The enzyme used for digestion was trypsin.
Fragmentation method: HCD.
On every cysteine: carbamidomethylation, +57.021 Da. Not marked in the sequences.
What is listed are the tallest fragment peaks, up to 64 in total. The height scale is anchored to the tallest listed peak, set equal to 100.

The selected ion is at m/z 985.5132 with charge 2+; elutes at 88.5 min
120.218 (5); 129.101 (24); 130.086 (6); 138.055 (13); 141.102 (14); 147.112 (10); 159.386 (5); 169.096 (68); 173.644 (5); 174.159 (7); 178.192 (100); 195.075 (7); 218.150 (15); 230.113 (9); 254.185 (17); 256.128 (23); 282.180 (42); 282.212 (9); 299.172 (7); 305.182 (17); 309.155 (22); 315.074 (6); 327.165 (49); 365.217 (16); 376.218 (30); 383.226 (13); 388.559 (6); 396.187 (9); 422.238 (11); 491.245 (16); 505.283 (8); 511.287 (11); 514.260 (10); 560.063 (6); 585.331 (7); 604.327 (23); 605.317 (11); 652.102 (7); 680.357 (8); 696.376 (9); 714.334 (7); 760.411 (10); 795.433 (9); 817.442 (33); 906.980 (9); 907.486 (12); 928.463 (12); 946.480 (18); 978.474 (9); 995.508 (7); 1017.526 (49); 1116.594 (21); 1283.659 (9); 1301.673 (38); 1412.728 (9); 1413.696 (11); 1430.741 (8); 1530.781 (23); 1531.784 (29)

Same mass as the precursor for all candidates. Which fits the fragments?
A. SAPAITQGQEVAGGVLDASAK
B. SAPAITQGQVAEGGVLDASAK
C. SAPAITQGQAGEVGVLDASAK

SAPAITQGQVAEGGVLDASAK, candidate B.

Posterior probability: 0.99
Identified fragments: int. AP (169.096), y11 (1017.526), b4 (327.165), int. PAI (282.180), y14 (1301.673), y9 (817.442), y4 (376.218), y16 13C (1531.784), y1-H2O (129.101), b3 (256.128), y6 (604.327), y16 (1530.781), b4-H2O (309.155), y12 (1116.594), y10 (946.480), y3 (305.182), y5 (491.245), y2 (218.150), int. AP-CO (141.102), int. PAIT (383.226), y10-H2O (928.463), int. PAITQ (511.287), b5-H2O (422.238), y1 (147.112), y8 (760.411), y14-H2O (1283.659), int. TQ (230.113), a4 (299.172), y1-NH3 (130.086)